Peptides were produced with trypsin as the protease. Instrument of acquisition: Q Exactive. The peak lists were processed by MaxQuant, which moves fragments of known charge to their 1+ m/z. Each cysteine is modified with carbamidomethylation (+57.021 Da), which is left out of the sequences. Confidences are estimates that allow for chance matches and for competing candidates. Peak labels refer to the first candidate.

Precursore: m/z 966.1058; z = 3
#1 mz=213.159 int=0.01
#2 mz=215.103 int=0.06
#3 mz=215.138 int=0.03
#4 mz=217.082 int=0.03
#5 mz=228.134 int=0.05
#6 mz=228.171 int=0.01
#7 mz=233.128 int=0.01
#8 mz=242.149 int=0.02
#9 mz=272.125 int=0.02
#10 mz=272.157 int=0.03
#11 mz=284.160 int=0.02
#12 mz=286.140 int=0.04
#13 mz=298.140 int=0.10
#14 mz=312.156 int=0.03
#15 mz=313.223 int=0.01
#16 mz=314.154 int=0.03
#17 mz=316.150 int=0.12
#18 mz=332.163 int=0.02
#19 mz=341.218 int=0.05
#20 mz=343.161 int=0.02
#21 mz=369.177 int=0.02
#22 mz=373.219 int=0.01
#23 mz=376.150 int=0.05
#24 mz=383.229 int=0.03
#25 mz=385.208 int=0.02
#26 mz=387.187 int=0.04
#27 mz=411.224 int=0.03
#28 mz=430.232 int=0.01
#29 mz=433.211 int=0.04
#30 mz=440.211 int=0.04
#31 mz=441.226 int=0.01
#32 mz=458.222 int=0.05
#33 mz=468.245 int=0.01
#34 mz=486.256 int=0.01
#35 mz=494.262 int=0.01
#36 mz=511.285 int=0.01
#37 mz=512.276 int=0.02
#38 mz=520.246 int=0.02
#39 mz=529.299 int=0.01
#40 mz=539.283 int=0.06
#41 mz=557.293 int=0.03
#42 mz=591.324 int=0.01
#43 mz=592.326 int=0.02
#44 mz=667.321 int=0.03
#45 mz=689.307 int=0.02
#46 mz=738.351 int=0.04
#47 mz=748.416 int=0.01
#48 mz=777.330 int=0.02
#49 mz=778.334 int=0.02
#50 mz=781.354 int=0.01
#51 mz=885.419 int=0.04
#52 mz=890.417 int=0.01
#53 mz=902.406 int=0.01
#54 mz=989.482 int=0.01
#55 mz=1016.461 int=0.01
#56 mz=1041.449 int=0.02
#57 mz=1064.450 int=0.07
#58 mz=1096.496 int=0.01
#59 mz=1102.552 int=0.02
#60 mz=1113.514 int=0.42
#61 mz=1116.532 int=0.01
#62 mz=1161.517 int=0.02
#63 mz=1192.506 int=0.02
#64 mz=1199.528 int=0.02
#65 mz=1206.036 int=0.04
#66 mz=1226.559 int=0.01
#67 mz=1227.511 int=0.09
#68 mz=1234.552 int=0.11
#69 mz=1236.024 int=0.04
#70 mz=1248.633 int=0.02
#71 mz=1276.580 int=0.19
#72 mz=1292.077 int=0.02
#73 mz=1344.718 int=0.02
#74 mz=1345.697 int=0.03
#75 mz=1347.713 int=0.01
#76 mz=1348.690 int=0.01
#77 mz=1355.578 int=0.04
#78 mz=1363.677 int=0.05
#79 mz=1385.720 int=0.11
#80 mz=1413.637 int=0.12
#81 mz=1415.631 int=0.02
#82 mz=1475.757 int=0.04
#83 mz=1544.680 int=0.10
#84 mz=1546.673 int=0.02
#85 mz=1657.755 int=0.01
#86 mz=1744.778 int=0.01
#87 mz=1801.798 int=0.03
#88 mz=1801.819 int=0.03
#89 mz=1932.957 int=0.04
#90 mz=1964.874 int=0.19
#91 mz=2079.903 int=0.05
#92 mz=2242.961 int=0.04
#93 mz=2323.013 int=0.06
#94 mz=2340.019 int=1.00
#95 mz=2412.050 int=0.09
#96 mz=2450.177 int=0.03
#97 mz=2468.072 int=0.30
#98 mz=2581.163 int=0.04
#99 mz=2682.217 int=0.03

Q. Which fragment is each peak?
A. [(433.211, "y4"), (520.246, "y5 +S"), (667.321, "y6 +F"), (738.351, "y7 +A"), (885.419, "y8 +F"), (1016.461, "y9 +M"), (1113.514, "y10 +P"), (1276.580, "y11 +Y"), (1413.637, "y12 +H"), (1544.680, "y13 +M"), (1657.755, "y14 +I"), (1744.778, "y15 +S"), (1801.819, "y16 +G"), (1964.874, "y17 +Y"), (2079.903, "y18 +D"), (2242.961, "y19 +Y"), (2340.019, "y20 +P"), (1206.036, "y21 2+ +A"), (2468.072, "y22 +G"), (1234.552, "y22 2+"), (2581.163, "y23 +L"), (2682.217, "y24 +T"), (215.103, "b2 +VD"), (316.150, "b3 +T"), (486.256, "b5 +LG"), (557.293, "b6 +A"), (1096.496, "y10-NH3"), (2323.013, "y20-NH3"), (1161.517, "y20-H2O 2+"), (298.140, "b3-H2O"), (411.224, "b4-H2O"), (468.245, "b5-H2O"), (539.283, "b6-H2O"), (529.299, "a6"), (215.138, "internal TL"), (217.082, "internal DT"), (242.149, "internal LGA"), (314.154, "internal SIM-H2O"), (332.163, "internal SIM"), (376.150, "internal PYD"), (387.187, "internal DTLG")]

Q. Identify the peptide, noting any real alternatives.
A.
1) VDTLGAPYDYGSIMHYPMFAFSSNGR | 99%

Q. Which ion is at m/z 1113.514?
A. The identity of the m/z 1113.514 peak is y10: the last 10 residues (PMFAFSSNGR), charge 1+.

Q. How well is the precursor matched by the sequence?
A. Error -1.4 ppm vs. calculated m/z 966.1072.

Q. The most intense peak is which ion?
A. For m/z 2340.019, the assignment is y20: the last 20 residues (PYDYGSIMHYPMFAFSSNGR), charge 1+.